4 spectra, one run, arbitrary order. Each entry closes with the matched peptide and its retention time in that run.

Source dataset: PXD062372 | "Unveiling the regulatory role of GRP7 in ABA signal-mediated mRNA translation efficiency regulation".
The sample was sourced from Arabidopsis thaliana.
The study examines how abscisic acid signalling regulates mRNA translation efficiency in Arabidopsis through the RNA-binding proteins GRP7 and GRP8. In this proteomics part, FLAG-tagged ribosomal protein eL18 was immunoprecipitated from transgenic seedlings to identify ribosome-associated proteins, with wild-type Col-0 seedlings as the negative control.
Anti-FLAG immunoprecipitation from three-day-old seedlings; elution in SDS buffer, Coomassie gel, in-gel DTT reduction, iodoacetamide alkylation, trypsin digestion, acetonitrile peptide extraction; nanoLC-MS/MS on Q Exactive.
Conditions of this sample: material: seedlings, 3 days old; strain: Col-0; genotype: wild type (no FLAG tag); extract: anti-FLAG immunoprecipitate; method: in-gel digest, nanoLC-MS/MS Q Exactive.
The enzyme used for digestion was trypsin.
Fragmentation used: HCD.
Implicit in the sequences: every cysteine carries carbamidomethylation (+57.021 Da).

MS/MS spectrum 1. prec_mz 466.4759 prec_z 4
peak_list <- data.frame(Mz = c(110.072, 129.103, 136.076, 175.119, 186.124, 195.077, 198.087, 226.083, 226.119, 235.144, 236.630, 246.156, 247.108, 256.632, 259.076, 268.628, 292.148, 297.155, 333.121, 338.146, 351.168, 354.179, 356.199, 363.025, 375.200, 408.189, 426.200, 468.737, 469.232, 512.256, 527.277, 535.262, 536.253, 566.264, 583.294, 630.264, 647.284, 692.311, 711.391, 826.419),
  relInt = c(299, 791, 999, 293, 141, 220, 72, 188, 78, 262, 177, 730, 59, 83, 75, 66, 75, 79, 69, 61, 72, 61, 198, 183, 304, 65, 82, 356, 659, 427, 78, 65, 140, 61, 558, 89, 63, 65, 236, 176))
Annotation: 110.07 (imm(H)), 136.08 (imm(Y)), 175.12 (y1), 186.12 (b2), 246.16 (y2), 256.63 (y4(2+)), 292.15 (y5(2+)), 297.16 (b3-H2O), 333.12 (int. M[Oxidation]GQ), 338.15 (int. AHE), 356.20 (y6(2+)), 375.20 (y3), 468.74 (y8-H2O(2+)), 469.23 (y8-NH3(2+)), 512.26 (y4), 527.28 (y9(2+)), 566.26 (y5-NH3), 583.29 (y5), 647.28 (b6), 711.39 (y6), 826.42 (y7)
Top candidate: GKEM[Oxidation]GQYVQDKAHEAR (confidence 99%)
tR = 8.1 min

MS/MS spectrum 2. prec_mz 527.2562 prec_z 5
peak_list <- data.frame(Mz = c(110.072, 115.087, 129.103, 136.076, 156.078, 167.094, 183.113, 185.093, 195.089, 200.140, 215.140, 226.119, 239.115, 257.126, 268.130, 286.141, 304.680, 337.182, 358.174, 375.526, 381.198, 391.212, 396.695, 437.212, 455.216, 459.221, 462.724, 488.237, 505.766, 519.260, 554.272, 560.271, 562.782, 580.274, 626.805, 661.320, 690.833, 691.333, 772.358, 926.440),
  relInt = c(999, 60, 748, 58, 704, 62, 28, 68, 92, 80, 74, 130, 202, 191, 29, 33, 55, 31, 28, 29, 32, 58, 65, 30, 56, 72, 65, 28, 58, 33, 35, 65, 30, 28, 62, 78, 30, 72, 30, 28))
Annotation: 110.07 (imm(H)), 136.08 (imm(Y)), 156.08 (y1), 167.09 (int. GH-CO), 183.11 (b2-NH3), 195.09 (int. GH), 200.14 (b2), 226.12 (int. QP), 239.12 (y2-H2O), 257.13 (y2), 358.17 (y3), 375.53 (b10(3+)), 459.22 (y4), 519.26 (b9(2+)), 554.27 (b10-NH3(2+)), 560.27 (y5), 562.78 (b10(2+)), 626.81 (b11(2+)), 661.32 (y6), 690.83 (y12(2+)), 772.36 (y7-NH3), 926.44 (y8)
Top candidate: AKELGHYTHSQPQQTHQTTTTTH (confidence 99%)
tR = 8.6 min

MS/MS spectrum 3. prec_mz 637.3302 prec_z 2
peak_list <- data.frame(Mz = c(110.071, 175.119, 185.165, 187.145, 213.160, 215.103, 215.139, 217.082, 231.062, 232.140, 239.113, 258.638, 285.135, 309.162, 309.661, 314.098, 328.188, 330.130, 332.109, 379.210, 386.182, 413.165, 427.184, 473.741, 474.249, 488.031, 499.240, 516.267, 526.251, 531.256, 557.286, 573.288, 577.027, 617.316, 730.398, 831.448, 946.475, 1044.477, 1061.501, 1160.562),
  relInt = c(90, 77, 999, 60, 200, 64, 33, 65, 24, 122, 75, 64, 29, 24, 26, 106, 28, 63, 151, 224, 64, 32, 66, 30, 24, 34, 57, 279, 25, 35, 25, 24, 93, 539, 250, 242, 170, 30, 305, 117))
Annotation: 110.07 (imm(H)), 175.12 (y1), 185.17 (a2), 187.15 (int. TI-CO), 213.16 (b2), 215.10 (int. VD), 215.14 (int. TI), 217.08 (int. DT), 231.06 (int. DD), 232.14 (y2), 239.11 (int. TH), 285.14 (int. HF), 309.16 (y5(2+)), 314.10 (int. DDT-H2O), 328.19 (b3), 330.13 (int. VDD), 332.11 (int. DDT), 379.21 (y3), 386.18 (int. THF), 473.74 (y8(2+)), 499.24 (y4-NH3), 516.27 (y4), 526.25 (b5-H2O), 531.26 (y9(2+)), 617.32 (y5), 730.40 (y6), 831.45 (y7), 946.48 (y8), 1044.48 (y9-NH3), 1061.50 (y9), 1160.56 (y10)
Top candidate: IVDDTITHFGR (confidence 99%)
tR = 28.7 min

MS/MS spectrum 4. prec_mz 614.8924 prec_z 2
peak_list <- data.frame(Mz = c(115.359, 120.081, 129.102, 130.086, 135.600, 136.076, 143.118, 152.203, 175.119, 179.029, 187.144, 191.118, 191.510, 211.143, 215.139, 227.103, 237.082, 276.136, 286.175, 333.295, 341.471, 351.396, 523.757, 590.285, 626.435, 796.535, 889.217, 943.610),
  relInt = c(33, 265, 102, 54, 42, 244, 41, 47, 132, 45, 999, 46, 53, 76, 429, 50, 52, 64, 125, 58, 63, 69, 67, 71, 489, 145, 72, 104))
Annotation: 120.08 (imm(F)), 175.12 (y1), 187.14 (a2), 211.14 (int. IP), 215.14 (b2), 276.14 (int. AFG), 286.18 (b3), 626.44 (y5), 796.54 (y7), 943.61 (y8)
Top candidate: TLAFGIPIIKR (confidence 99%)
tR = 55.9 min